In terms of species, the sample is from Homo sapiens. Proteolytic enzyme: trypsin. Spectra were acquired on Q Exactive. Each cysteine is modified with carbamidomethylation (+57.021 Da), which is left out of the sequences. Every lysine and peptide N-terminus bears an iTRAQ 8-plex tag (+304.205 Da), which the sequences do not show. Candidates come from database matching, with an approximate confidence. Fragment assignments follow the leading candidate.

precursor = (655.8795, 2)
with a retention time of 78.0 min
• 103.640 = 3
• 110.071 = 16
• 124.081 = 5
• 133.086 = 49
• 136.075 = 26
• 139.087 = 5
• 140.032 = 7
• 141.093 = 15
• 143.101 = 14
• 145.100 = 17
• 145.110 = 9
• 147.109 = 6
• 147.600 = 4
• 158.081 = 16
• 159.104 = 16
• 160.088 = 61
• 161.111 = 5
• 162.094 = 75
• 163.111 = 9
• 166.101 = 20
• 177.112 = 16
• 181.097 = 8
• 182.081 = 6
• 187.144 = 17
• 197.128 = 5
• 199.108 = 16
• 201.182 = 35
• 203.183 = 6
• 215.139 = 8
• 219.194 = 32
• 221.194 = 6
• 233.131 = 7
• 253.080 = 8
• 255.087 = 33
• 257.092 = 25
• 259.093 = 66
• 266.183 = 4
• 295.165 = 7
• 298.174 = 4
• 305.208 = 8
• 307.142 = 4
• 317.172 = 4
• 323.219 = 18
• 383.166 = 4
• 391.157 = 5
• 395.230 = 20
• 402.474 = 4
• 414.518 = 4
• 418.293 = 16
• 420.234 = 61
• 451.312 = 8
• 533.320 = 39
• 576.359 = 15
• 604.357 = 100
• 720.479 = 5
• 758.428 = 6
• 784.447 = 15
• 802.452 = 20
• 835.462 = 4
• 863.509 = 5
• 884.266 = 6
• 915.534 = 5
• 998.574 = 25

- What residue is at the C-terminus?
  The residue is tyrosine (Y).

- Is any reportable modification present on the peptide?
  Negative.

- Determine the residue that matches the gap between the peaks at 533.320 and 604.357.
  That is a gap of 71.037, so it matches alanine (A) (residue mass 71.037).

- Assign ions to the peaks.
  182.081 = y1 +Y, 295.165 = y2 +L, 420.234 = b1 +D, 533.320 = b2 +I, 604.357 = b3 +A, 802.452 = b5 +PT, 915.534 = b6 +L, 784.447 = b5-H2O, 998.574 = b7-H2O, 576.359 = a3, 136.075 = Y immonium, 305.208 = tag ion

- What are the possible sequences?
  DIAPTLTLY
Confidence: near certain